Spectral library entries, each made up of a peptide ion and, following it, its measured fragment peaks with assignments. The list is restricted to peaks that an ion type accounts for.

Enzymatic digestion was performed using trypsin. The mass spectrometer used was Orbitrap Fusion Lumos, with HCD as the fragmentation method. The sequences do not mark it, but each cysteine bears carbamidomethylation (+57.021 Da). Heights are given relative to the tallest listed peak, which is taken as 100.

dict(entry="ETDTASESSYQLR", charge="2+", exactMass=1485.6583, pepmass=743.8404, peakList=[(136.076, 9, "Y immonium"), (175.120, 25, "y1"), (199.072, 11, "internal TD-H2O"), (203.103, 10, "a2"), (213.087, 10, "b2-H2O"), (217.082, 13, "internal TD"), (231.098, 7, "b2"), (328.116, 9, "b3-H2O"), (429.165, 18, "b4-H2O"), (666.359, 15, "y5"), (753.392, 39, "y6"), (882.432, 27, "y7"), (969.465, 100, "y8"), (1040.504, 47, "y9"), (1141.549, 19, "y10"), (1256.570, 17, "y11")])
Assignment confidence: 0.99